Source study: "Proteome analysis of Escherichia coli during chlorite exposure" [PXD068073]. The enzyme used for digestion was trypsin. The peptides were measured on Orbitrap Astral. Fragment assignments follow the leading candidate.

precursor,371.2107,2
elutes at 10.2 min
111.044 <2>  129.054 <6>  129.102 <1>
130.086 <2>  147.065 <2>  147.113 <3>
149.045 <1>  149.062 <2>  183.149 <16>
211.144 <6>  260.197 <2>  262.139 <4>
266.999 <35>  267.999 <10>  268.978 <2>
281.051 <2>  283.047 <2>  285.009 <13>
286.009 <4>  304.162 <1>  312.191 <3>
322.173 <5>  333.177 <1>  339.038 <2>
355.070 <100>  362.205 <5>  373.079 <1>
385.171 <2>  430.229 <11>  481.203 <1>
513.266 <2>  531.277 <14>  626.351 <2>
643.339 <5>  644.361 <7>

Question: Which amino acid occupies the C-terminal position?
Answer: It is lysine (K).

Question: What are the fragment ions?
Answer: 147.113 [y1 +K]; 262.139 [y2 +D]; 333.177 [y3 +A]; 430.229 [y4 +P]; 531.277 [y5 +T]; 644.361 [y6 +L]; 211.144 [b2 +PL]; 312.191 [b3 +T]; 129.102 [y1-H2O]; 130.086 [y1-NH3]; 513.266 [y5-H2O]; 626.351 [y6-H2O]; 183.149 [a2]; 362.205 [precursor-H2O²⁺]; 385.171 [internal TPAD]

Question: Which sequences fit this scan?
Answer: PLTPADK [very strong]

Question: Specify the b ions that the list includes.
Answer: b2 and b3.